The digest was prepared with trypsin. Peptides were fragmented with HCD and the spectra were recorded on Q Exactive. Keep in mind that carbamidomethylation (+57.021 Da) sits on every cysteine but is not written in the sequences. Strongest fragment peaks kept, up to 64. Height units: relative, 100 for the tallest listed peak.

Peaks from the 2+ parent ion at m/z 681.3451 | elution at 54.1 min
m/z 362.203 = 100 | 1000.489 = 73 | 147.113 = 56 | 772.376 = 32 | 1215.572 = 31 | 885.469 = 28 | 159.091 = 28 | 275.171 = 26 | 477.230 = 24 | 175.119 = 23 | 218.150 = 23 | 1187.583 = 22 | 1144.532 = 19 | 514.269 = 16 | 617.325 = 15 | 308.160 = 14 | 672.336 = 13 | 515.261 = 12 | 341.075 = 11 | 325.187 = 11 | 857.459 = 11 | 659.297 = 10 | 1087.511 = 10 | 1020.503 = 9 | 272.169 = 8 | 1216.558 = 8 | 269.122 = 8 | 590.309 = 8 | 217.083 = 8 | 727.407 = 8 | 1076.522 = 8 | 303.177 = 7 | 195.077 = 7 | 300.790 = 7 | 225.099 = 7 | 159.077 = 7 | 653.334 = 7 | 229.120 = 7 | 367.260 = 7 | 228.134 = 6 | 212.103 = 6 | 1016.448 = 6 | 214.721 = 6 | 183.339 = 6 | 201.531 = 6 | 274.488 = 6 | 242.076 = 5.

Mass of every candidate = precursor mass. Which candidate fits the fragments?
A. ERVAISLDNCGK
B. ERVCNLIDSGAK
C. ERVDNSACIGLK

Candidate B.

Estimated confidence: almost certain
Fragment assignments:
- 362.20: y4
- 1000.49: b8
- 147.11: y1
- 772.38: b6
- 1215.57: b11
- 885.47: b7
- 275.17: y3
- 477.23: y5
- 218.15: y2
- 1187.58: a11
- 1144.53: b10
- 672.34: parent-H2O²⁺
- 659.30: b5
- 1087.51: b9
- 269.12: b2-NH3
- 590.31: y6
- 1076.52: y10
- 229.12: int ID
- 228.13: int NL